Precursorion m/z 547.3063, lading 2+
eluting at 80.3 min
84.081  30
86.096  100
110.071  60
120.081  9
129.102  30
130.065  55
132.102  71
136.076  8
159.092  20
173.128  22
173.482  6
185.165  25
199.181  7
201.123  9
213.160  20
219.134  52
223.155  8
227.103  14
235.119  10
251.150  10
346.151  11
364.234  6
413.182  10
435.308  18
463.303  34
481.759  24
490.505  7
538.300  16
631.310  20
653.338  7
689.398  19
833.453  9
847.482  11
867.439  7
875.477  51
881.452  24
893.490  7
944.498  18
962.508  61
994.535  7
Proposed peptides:
- VLLHPEWSL 99%
Modified residues: none | Formula: C53H80N12O13 | Calculated mass: 1092.5968 Da | Mass error: +1.2 ppm | Intensity explained: 77% | Bonds covered: 6 of 8 | Organism: Homo sapiens | Measured neutral mass: 1092.598 Da | Order taken from the database: L3-H4, P5-E6
Fragment annotation:
86.096,L/I immonium
110.071,H immonium
132.102,y1+
159.092,W immonium
185.165,a2+
201.123,y2-H2O+
213.160,b2+
219.134,y2+
223.155,int LH-CO
227.103,int PE
235.119,int HP
251.150,int LH
364.234,int LLH
413.182,int PEW
435.308,a4+
463.303,b4+
481.759,b8++
538.300,prec-H2O++
631.310,y5+
689.398,b6+
847.482,a7+
875.477,b7+
881.452,y7+
944.498,b8-H2O+
962.508,b8+
994.535,y8+

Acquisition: Derived from Homo sapiens. Recorded for this sample: run type: fraction series; strain: SK-N-MC expressing HLA-A*02:01; material: cells; health: Ewing sarcoma; treatment: interferon gamma; dose: 100 IU/mL; time: 24 h; extract: HLA class I peptides (bb7.2 immunoprecipitation); fraction: 10. The experiment did not involve protease digestion of the sample. Mass spectrometer Orbitrap Fusion, fragmentation HCD.